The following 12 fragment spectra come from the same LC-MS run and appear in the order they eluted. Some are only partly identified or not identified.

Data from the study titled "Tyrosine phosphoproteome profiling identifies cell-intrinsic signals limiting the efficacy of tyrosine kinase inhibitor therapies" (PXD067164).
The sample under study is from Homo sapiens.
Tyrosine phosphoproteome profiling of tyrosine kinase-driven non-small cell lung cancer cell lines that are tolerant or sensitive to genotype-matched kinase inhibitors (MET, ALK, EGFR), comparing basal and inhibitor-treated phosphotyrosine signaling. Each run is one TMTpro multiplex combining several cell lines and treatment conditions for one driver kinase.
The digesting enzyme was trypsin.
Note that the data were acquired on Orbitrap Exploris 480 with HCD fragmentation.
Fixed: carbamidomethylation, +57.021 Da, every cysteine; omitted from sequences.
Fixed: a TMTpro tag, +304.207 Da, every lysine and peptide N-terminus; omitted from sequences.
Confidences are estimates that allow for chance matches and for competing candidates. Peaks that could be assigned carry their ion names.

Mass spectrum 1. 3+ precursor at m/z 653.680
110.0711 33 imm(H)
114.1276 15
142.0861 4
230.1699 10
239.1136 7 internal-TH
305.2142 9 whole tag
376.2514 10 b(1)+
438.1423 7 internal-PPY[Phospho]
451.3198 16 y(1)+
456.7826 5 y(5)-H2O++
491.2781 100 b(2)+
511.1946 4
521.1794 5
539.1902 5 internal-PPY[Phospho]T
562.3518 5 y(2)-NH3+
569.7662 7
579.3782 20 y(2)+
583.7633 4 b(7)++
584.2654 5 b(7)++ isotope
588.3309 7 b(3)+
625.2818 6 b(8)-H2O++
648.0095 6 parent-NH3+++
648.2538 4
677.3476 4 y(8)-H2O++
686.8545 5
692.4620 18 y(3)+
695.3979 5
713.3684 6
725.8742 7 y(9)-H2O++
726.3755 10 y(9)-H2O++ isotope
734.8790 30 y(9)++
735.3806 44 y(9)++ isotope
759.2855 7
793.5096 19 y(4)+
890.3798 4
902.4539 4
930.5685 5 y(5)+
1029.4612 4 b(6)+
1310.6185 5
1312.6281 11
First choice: ADPPY[Phospho]THTIQK
Confidence: 0.95
Monoisotopic mass: 1958.0160 Da; Taxon: Homo sapiens; Precursor neutral mass: 1958.018 Da

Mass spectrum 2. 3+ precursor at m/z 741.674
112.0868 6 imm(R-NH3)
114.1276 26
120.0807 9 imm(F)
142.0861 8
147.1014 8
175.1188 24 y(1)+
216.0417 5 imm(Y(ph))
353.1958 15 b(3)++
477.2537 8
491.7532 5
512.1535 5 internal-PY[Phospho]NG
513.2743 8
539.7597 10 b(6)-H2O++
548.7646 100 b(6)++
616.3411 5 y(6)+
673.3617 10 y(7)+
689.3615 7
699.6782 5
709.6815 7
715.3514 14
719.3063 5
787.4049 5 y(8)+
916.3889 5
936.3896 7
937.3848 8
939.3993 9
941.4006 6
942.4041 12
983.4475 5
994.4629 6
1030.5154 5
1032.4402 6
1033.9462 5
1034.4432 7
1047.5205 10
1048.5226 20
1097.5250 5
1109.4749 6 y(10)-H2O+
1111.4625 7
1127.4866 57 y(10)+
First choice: ERDFEDPY[Phospho]NGPGSSLR
Confidence: 0.90
Monoisotopic mass: 2221.9966 Da; Taxon: Homo sapiens; Precursor neutral mass: 2222.000 Da

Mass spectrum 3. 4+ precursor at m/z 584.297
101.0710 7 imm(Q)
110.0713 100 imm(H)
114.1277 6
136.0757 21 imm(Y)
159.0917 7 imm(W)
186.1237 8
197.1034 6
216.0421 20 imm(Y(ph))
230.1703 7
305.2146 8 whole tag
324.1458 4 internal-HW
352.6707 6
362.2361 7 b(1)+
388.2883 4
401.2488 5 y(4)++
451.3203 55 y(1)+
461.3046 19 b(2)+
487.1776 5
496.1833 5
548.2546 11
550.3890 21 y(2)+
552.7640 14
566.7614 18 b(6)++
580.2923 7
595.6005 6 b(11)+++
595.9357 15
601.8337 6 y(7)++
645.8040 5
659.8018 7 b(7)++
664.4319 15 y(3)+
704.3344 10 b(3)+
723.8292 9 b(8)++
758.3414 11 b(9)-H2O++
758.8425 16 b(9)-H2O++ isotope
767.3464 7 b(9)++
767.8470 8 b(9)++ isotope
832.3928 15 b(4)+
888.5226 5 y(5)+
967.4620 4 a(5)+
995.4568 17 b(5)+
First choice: GVY[Phospho]QYHWQSHNVK
Confidence: 0.99
Monoisotopic mass: 2333.1603 Da; Taxon: Homo sapiens; Precursor neutral mass: 2333.159 Da

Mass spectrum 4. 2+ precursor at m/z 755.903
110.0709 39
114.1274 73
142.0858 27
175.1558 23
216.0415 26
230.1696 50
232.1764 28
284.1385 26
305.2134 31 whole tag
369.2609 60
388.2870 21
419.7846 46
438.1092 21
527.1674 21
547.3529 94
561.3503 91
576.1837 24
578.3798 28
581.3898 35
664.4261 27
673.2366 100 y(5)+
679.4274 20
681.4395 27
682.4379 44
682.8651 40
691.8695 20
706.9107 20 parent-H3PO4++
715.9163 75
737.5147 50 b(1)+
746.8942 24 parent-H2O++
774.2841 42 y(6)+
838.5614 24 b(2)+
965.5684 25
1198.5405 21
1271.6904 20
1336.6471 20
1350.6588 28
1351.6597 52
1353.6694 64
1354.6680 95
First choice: KTMGT[Phospho]ER
Confidence: 0.85
Monoisotopic mass: 1509.7872 Da; Taxon: Homo sapiens; Precursor neutral mass: 1509.791 Da

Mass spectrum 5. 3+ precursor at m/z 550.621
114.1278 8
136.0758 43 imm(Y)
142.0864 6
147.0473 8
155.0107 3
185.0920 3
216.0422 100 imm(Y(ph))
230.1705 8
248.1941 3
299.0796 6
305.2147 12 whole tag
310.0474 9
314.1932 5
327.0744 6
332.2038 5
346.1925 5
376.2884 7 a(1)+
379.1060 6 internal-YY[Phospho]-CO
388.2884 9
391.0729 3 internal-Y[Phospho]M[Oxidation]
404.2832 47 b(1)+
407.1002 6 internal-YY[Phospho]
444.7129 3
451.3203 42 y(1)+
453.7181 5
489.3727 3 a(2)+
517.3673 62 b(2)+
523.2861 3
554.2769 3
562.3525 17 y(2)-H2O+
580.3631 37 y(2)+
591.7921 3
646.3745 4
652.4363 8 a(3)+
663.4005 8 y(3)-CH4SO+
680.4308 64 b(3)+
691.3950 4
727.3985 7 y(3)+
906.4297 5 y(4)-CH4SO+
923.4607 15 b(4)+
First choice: VLYY[Phospho]M[Oxidation]EK
Confidence: 0.99
Monoisotopic mass: 1648.8433 Da; Taxon: Homo sapiens; Precursor neutral mass: 1648.841 Da

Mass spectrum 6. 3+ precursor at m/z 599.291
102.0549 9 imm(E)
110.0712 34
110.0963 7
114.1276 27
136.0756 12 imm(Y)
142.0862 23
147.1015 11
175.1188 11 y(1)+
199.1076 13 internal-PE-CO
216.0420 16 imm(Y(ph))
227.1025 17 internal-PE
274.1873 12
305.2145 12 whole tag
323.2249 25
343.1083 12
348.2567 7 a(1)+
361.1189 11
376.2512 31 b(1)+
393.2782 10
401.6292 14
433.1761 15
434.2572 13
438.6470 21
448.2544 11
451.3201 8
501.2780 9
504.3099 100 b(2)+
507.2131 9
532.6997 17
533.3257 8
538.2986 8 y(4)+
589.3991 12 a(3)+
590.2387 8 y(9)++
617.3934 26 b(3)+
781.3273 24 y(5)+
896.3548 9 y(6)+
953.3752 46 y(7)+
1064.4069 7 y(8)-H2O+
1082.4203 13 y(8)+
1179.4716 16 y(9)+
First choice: AQIPEGDY[Phospho]LSYR
Confidence: 0.85
Other possibilities: AQIPEGDYLSY[Phospho]R (0.10)
Monoisotopic mass: 1794.8514 Da; Taxon: Homo sapiens; Precursor neutral mass: 1794.851 Da

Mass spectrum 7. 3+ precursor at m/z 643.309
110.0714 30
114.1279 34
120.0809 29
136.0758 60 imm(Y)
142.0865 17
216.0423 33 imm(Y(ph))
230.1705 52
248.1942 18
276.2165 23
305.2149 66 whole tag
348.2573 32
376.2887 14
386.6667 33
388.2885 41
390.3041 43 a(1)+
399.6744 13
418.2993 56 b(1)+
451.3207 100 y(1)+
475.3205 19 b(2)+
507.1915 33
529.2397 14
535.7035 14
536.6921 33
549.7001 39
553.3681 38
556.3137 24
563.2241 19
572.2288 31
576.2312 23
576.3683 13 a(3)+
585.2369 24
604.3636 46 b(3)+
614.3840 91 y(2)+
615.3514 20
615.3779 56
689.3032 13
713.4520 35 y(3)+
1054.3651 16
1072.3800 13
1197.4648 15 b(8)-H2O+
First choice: LGEGS[Phospho]Y[Phospho]GSVYK
Confidence: 0.85
Other possibilities: LGEGSY[Phospho]GS[Phospho]VYK (0.10)
Monoisotopic mass: 1926.9027 Da; Taxon: Homo sapiens; Precursor neutral mass: 1926.905 Da

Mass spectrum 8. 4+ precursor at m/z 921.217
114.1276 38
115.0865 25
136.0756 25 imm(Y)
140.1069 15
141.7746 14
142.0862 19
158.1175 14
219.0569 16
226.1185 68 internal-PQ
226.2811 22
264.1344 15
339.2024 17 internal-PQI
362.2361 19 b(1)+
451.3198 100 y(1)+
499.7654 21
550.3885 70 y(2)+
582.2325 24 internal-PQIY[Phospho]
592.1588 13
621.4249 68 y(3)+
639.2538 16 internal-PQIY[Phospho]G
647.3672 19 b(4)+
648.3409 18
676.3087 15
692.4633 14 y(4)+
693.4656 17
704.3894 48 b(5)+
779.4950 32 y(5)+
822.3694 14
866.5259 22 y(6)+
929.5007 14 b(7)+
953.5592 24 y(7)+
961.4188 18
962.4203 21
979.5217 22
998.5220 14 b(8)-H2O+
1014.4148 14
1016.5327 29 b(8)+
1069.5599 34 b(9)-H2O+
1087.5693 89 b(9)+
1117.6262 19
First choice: GPTSGPQSAPQIY[Phospho]GPPQYNIQYSSSAAVK
Confidence: 0.35
Other possibilities: GPTSGPQSAPQIYGPPQY[Phospho]NIQYSSSAAVK (0.30); GPTSGPQSAPQIYGPPQYNIQY[Phospho]SSSAAVK (0.25)
Taxon: Homo sapiens; Precursor neutral mass: 3680.839 Da

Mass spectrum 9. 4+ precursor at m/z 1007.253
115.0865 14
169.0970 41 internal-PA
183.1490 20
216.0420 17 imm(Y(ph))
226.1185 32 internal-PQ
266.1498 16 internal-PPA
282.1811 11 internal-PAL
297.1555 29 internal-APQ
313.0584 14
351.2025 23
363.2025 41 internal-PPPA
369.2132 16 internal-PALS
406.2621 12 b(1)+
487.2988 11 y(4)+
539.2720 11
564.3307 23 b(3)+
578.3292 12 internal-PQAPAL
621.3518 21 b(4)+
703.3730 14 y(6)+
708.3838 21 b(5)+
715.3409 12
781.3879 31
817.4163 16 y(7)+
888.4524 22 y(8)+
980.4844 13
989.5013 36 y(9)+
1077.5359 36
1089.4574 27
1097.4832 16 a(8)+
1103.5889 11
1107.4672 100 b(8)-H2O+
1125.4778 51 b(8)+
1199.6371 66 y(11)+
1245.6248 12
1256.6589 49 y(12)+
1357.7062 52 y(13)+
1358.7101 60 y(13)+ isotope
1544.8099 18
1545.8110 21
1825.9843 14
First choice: TSAGSY[Phospho]SSPPPAPYSAPQAPALSVTGPITANSEQIAR
Confidence: 0.90
Monoisotopic mass: 4024.9744 Da; Taxon: Homo sapiens; Precursor neutral mass: 4024.983 Da

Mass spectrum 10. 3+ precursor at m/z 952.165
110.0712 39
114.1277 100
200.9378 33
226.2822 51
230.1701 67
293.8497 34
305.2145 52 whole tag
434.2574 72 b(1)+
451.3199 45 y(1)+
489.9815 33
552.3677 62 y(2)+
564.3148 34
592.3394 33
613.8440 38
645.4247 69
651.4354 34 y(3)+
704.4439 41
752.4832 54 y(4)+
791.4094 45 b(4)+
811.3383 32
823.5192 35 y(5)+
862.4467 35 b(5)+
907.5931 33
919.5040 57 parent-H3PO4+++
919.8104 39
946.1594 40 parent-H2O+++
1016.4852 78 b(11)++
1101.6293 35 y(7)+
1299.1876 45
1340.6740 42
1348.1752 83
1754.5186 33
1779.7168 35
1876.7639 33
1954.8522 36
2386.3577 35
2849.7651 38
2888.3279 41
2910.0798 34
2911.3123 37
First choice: EIEDAEKY[Phospho]SFMATVTK
Confidence: 0.95
Monoisotopic mass: 2853.4693 Da; Taxon: Homo sapiens; Precursor neutral mass: 2853.473 Da

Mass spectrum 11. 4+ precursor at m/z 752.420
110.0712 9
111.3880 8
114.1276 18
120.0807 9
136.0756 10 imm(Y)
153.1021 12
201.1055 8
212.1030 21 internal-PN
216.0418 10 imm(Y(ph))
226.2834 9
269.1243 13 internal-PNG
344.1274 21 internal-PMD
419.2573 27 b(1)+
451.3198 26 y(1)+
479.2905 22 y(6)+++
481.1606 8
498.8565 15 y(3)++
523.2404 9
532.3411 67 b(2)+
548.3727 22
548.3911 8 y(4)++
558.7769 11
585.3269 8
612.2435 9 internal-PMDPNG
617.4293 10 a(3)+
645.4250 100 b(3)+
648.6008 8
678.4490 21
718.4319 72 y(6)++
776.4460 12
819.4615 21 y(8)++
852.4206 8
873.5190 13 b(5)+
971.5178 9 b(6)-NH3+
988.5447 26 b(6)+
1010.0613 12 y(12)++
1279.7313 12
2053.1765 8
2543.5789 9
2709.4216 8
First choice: NLIPMDPNGLSDPY[Phospho]VKLK
Confidence: 0.98
Monoisotopic mass: 3005.6483 Da; Precursor neutral mass: 3005.651 Da

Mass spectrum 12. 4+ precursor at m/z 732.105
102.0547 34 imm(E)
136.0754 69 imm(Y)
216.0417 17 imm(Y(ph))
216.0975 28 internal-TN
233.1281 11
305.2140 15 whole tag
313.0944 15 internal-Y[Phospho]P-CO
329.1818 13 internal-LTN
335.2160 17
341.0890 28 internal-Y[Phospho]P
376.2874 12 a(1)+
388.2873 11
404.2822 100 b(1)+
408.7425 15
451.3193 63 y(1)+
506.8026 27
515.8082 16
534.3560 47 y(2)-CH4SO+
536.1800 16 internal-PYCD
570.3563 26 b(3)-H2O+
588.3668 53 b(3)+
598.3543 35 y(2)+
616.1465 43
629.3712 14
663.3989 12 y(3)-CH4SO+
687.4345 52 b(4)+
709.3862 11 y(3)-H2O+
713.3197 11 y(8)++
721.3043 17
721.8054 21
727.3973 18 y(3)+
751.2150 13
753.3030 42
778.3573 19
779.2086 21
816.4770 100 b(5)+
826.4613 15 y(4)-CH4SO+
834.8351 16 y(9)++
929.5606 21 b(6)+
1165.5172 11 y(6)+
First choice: VPSVELTNLY[Phospho]PYCDYEM[Oxidation]K
Confidence: 0.45
Other possibilities: VPSVELTNLYPY[Phospho]CDYEM[Oxidation]K (0.40); VPSVELTNLYPYCDY[Phospho]EM[Oxidation]K (0.10)
Taxon: Homo sapiens; Precursor neutral mass: 2924.391 Da